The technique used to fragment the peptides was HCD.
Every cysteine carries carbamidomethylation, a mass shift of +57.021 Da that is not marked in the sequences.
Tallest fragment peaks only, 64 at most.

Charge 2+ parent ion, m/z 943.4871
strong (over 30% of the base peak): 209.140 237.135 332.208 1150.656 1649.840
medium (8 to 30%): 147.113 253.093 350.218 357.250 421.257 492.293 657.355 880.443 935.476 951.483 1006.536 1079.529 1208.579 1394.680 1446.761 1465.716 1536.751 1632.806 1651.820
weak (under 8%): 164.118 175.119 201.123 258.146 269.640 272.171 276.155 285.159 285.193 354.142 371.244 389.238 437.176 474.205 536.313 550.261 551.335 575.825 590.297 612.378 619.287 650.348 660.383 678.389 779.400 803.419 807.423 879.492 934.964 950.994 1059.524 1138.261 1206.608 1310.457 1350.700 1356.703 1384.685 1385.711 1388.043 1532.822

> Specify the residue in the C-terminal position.
Lysine, symbol K.

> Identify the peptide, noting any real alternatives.
  HVLAASVEQATQ[Deamidated]NFLEK (90%)
  HVLAASVEQATQN[Deamidated]FLEK (10%)

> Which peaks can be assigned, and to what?
147.11 = y1, 209.14 = a2, 237.14 = b2, 258.15 = y2-H2O, 276.16 = y2, 332.21 = b3-H2O, 350.22 = b3, 389.24 = y3, 421.26 = b4, 492.29 = b5, 536.31 = y4, 650.35 = y5, 660.38 = b7-H2O, 678.39 = b7, 779.40 = y6, 880.44 = y7, 934.96 = p-NH3^2, 951.48 = y8, 1006.54 = b10, 1079.53 = y9, 1208.58 = y10, 1394.68 = y12, 1465.72 = y13, 1536.75 = y14, 1632.81 = y15-NH3, 1649.84 = y15